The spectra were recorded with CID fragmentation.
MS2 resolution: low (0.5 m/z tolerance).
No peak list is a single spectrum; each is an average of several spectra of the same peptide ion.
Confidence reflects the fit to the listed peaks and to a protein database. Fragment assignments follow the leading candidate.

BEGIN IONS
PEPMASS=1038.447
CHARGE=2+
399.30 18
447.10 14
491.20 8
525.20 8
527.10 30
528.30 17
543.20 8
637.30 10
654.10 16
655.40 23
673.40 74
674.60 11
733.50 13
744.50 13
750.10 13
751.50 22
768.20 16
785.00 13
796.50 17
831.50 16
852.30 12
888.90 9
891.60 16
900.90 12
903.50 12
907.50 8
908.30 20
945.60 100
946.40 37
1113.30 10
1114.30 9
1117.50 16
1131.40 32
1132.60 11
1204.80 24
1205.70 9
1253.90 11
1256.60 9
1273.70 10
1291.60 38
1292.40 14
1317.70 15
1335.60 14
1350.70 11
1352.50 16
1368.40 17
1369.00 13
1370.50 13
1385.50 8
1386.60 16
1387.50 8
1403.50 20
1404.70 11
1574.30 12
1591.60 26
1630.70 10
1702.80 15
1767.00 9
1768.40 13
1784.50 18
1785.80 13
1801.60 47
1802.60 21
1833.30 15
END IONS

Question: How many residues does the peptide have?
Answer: It contains 20 residues.

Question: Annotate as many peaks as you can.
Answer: y4 447.10, b5-NH3 525.20, y6-H2O 655.40, y6 673.40, y6 M+1 674.60, y7 744.50, b7-NH3 768.20, y16²⁺ 796.50, y8 831.50, y9 945.60, y9 M+1 946.40, b11-H2O 1113.30, y11 1117.50, b11 1131.40, b11 M+1 1132.60, y13 1291.60, y13 M+1 1292.40, b14-H2O 1385.50, b14-NH3 1386.60, b14-NH3 M+1 1387.50, b14 1403.50, b14 M+1 1404.70, y16 1591.60, y17-NH3 1702.80, b18 1801.60, b18 M+1 1802.60

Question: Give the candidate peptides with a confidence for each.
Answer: NQNQGNESSGDNSAPEGDKK 99%

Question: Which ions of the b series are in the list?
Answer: b11, b14 and b18.

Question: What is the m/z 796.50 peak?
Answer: mz=796.50; ion=y16²⁺; description=the last 16 residues (GNESSGDNSAPEGDKK), charge 2+

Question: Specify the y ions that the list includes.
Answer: y4, y6, y7, y8, y9, y11, y13 and y16.

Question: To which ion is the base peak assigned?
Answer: You are looking at y9 at m/z 945.60, which corresponds to the last 9 residues (NSAPEGDKK), charge 1+.